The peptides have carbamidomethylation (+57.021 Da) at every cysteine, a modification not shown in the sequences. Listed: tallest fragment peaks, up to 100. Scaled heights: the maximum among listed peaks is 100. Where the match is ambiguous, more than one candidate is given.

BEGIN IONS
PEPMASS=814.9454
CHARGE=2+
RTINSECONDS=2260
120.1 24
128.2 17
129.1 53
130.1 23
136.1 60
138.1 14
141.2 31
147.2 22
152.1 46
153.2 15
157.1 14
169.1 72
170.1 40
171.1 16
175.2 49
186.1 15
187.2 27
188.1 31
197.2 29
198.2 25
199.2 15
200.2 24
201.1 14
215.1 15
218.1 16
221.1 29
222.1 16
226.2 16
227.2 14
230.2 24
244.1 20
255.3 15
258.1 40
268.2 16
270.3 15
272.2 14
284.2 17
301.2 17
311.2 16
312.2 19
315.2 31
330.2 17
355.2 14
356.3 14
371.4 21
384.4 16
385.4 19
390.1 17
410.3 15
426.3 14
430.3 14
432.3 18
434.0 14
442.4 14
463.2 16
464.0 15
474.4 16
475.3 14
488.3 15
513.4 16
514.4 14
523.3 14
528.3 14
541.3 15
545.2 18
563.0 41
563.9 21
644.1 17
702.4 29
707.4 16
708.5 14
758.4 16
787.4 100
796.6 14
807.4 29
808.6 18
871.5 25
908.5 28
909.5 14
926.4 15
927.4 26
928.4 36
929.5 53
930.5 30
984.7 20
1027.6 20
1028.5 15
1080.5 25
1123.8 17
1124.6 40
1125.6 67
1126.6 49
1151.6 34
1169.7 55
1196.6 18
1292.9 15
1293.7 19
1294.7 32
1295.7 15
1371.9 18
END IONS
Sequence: KSMIGQLLNVGPSER (prob. 0.99)
Mods: none; Elemental formula: C69H121N21O22S; Precursor mass error: +2.9 ppm; Explained intensity: 13%; Bonds covered: 6 of 14; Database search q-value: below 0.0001; Protein: Dihydropteroate synthase (folP, P0AC13); Neutral mass: 1627.876 Da
Labelled peaks:
m/z 157.1: y1-H2O
m/z 175.2: y1
m/z 188.1: a2
m/z 330.2: b3-NH3
m/z 432.3: a4
m/z 488.3: y4
m/z 528.3: y5-NH3
m/z 545.2: y5
m/z 707.4: y13++
m/z 758.4: y7 or b7
m/z 871.5: y8 or b8
m/z 984.7: y9
m/z 1169.7: y11

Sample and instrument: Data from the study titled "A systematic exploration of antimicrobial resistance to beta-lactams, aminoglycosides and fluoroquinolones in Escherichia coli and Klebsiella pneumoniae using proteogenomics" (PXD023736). Taxon: Escherichia coli. Conditions of this sample: material: cell pellet; medium: Mueller-Hinton II broth; time: overnight culture. The proteins had been digested by trypsin. Instrument used: Orbitrap Fusion Lumos. Fragmentation used: HCD. Fragment masses are of low resolution, good to about 0.5 m/z.